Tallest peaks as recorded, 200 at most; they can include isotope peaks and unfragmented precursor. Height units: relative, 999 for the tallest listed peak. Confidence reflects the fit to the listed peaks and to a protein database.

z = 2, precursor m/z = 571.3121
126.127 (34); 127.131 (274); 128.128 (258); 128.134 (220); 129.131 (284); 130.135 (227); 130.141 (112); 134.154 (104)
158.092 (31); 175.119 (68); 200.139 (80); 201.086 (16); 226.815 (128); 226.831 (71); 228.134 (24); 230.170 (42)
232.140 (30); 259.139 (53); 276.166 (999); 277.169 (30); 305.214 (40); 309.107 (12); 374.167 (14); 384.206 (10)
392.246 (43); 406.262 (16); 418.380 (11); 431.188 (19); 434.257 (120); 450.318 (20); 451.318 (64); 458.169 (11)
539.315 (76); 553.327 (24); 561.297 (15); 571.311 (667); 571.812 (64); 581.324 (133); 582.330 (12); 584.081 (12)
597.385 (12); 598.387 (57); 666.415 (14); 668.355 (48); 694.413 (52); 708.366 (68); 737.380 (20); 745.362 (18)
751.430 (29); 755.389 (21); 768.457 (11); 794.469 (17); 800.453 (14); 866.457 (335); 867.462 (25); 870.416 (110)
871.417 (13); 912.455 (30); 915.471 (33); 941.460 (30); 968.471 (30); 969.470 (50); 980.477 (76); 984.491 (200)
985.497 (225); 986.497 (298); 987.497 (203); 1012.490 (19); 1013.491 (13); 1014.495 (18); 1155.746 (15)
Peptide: (tmtpro)-EFIGDTR, firm
Modifications: a TMTpro tag on the N-terminus | Theoretical neutral mass: 1140.6100 Da | Share of listed intensity explained: 66% | Bond coverage: 6 of 6 | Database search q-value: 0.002
Marked peaks:
175.119  y1+
276.166  y2+
561.297  y5+
708.366  y6+
434.257  b1+
581.324  b2+
694.413  b3+
751.430  b4+
866.457  b5+
158.092  y1-NH3+
259.139  y2-NH3+
374.167  y3-NH3+
431.188  y4-NH3+
406.262  a1+
553.327  a2+
666.415  a3+
571.311  precursor++
305.214  cleaved tag
126.127  tag reporter
127.131  tag reporter
128.128  tag reporter
128.134  tag reporter
129.131  tag reporter
130.135  tag reporter
130.141  tag reporter
134.154  tag reporter
277.169  y2+ isotope
571.812  precursor++ isotope
582.330  b2+ isotope
867.462  b5+ isotope

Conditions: Protease used: trypsin. The mass spectrometer was Orbitrap Fusion Lumos.